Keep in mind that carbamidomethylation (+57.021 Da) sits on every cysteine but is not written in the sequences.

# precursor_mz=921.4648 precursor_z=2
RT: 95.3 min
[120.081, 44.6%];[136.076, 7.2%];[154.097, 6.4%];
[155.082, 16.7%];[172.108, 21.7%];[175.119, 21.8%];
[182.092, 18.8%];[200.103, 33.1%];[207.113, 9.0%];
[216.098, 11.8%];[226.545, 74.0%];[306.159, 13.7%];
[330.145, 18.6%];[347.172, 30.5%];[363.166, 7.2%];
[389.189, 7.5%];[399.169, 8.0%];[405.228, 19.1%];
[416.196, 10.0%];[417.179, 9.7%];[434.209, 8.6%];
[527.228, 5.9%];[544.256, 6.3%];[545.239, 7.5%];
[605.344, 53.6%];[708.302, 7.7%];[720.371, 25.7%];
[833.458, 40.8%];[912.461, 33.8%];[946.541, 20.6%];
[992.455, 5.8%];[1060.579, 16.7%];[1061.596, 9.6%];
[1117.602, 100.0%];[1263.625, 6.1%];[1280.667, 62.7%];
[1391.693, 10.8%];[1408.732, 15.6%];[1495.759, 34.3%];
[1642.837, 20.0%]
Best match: QAFSQYGNILDSIVMR - 0.99
Modified residues: none
Precursor error: +0.5 ppm
Backbone bonds with an ion: 13 of 15
Source protein: RRM domain-containing protein (FOMPIDRAFT_1022753, S8FWH4)
Position in protein: 21-36
Precursor neutral mass: 1840.915 Da
Peak identities: 1117.602 -> y10, 1280.667 -> y11, 605.344 -> y5, 120.081 -> F immonium, 833.458 -> y7, 1495.759 -> y13, 912.461 -> prec-H2O++, 200.103 -> b2, 347.172 -> b3, 720.371 -> y6, 175.119 -> y1, 172.108 -> a2, 946.541 -> y8, 1642.837 -> y14, 405.228 -> y3, 182.092 -> b2-H2O, 330.145 -> b3-NH3, 1060.579 -> y9, 1408.732 -> y12, 306.159 -> y2, 216.098 -> internal SQ, 1391.693 -> y12-NH3, 416.196 -> b4-H2O, 417.179 -> b4-NH3, 708.302 -> b6-NH3, 545.239 -> b5-NH3, 363.166 -> internal FSQ, 136.076 -> Y immonium, 544.256 -> b5-H2O, 992.455 -> b9-NH3

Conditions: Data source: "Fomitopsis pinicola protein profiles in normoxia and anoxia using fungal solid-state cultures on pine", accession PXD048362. Species sampled: Fomitopsis pinicola. Cleaved with trypsin. The mass spectrometer was Orbitrap Exploris 480.